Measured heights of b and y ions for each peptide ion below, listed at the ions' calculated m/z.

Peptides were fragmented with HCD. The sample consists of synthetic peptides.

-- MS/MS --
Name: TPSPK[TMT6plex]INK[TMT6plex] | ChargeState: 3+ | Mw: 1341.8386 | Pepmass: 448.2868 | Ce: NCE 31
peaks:
199.108, 200 "b_2"
286.140, 70 "b_3"
302.205, 20 "y_3(2+)"
370.729, 30 "b_5(2+)"
376.276, 130 "y_1"
480.834, 130 "y_4(2+)"
490.319, 310 "y_2"
529.360, 1000 "y_5(2+)"
572.876, 720 "y_6(2+)"
603.403, 130 "y_3"
621.403, 120 "y_7(2+)"

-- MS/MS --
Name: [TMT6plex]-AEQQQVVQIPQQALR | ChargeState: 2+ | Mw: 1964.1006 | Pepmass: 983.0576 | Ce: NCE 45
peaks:
175.119, 720 "y_1"
288.203, 90 "y_2"
301.207, 830 "b_1"
359.240, 120 "y_3"
430.250, 1000 "b_2"
487.299, 90 "y_4"
558.308, 610 "b_3"
576.348, 50 "y_10(2+)"
615.357, 30 "y_5"
686.367, 500 "b_4"
704.407, 60 "y_12(2+)"
712.410, 340 "y_6"
814.426, 640 "b_5"
825.494, 70 "y_7"
913.494, 270 "b_6"
953.553, 50 "y_8"
1012.562, 120 "b_7"
1052.621, 60 "y_9"
1140.621, 40 "b_8"
1151.690, 40 "y_10"
1279.748, 20 "y_11"

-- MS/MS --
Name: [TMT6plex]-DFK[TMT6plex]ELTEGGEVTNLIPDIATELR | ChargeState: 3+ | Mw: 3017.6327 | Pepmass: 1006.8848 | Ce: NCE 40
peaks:
175.119, 590 "y_1"
288.203, 710 "y_2"
345.197, 440 "b_1"
417.246, 60 "y_3"
425.265, 100 "b_3(2+)"
457.751, 20 "y_8(2+)"
489.787, 470 "b_4(2+)"
492.266, 90 "b_2"
518.293, 100 "y_4"
546.329, 290 "b_5(2+)"
589.330, 160 "y_5"
596.853, 250 "b_6(2+)"
661.374, 320 "b_7(2+)"
689.885, 220 "b_8(2+)"
702.414, 910 "y_6"
718.395, 400 "b_9(2+)"
782.917, 1000 "b_10(2+)"
792.436, 10 "y_14(2+)"
817.441, 110 "y_7"
832.451, 270 "b_11(2+)"
849.523, 60 "b_3"
882.975, 100 "b_12(2+)"
914.494, 810 "y_8"
939.996, 200 "b_13(2+)"
978.566, 100 "b_4"
996.538, 40 "b_14(2+)"
1027.578, 150 "y_9"
1091.650, 60 "b_5"
1140.662, 70 "y_10"
1192.698, 40 "b_6"
1254.705, 70 "y_11"
1321.740, 30 "b_7"
1355.753, 90 "y_12"
1378.762, 20 "b_8"
1435.783, 20 "b_9"
1454.821, 30 "y_13"
1564.826, 40 "b_10"
1697.907, 20 "y_16"

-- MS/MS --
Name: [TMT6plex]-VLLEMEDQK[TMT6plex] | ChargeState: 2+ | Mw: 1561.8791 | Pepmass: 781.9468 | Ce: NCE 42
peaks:
329.239, 1000 "b_1"
376.276, 260 "y_1"
442.323, 680 "b_2"
504.334, 470 "y_2"
555.407, 280 "b_3"
619.361, 110 "y_3"
684.449, 310 "b_4"
748.404, 60 "y_4"
815.490, 60 "b_5"
879.444, 80 "y_5"
944.532, 40 "b_6"
1008.487, 50 "y_6"
1059.559, 80 "b_7"
1121.571, 40 "y_7"
1187.618, 10 "b_8"
1234.655, 40 "y_8"

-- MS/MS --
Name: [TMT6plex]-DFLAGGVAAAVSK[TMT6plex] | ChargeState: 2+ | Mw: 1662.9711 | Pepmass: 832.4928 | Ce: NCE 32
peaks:
345.197, 690 "b_1"
376.276, 440 "y_1"
463.308, 830 "y_2"
492.266, 710 "b_2"
562.376, 410 "y_3"
605.350, 1000 "b_3"
633.413, 460 "y_4"
676.387, 830 "b_4"
704.450, 450 "y_5"
733.408, 300 "b_5"
775.488, 770 "y_6"
790.430, 480 "b_6"
874.556, 160 "y_7"
889.498, 600 "b_7"
931.577, 270 "y_8"
960.535, 430 "b_8"
988.599, 800 "y_9"
1031.572, 380 "b_9"
1059.636, 740 "y_10"
1102.609, 350 "b_10"
1172.720, 260 "y_11"
1201.678, 290 "b_11"
1288.710, 90 "b_12"
1319.788, 210 "y_12"

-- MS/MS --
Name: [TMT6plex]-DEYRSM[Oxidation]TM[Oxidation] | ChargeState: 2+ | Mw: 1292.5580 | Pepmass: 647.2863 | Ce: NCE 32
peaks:
166.053, 402 "y_1"
267.101, 485 "y_2"
345.197, 752 "b_1"
397.206, 557 "b_4(2+)"
414.136, 41 "y_3"
440.722, 258 "b_5(2+)"
474.240, 1000 "b_2"
501.168, 41 "y_4"
514.239, 247 "b_6(2+)"
564.763, 557 "b_7(2+)"
637.303, 330 "b_3"
657.269, 41 "y_5"
793.404, 72 "b_4"
820.333, 175 "y_6"
880.436, 41 "b_5"
949.375, 144 "y_7"